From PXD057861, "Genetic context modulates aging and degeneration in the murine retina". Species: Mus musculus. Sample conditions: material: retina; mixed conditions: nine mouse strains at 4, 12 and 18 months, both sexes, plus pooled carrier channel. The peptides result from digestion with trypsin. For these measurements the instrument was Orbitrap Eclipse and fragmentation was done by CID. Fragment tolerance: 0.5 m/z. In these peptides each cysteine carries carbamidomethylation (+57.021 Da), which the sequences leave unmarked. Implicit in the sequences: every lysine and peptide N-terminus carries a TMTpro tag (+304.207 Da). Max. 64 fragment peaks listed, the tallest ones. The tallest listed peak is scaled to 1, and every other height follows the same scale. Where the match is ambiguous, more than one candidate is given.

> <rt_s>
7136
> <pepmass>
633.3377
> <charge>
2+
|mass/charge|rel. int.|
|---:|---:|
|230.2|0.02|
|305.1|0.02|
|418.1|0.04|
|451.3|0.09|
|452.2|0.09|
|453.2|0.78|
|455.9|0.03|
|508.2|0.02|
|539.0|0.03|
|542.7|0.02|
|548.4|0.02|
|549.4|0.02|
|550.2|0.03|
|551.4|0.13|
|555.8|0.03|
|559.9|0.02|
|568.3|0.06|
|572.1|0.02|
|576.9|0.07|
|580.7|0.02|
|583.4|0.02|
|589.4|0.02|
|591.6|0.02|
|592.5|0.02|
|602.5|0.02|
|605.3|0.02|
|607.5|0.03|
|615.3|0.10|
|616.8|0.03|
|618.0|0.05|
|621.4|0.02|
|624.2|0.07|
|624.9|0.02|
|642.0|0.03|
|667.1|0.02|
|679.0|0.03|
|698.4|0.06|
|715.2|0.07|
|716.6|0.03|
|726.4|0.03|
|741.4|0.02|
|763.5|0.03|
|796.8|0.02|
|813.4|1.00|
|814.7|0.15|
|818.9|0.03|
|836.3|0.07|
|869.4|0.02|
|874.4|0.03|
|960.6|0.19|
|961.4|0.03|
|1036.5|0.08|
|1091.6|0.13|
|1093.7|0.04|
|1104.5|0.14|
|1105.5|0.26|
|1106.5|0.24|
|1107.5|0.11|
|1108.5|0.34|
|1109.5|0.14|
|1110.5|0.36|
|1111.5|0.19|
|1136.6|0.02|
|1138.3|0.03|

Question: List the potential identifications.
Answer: FVFDFMR
Match probability: 99%

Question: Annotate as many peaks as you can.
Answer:
452.2  b1
453.2  y3
550.2  y4-H2O
551.4  b2
568.3  y4
715.2  y5
813.4  b4
960.6  b5
961.4  b5 13C
1091.6  b6

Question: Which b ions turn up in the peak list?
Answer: b1, b2, b4, b5 and b6.

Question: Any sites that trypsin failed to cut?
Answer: No missed cleavages.

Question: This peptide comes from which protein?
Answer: WD repeat and FYVE domain-containing protein 3 (Wdfy3, Q6VNB8), residues 1961 to 1967.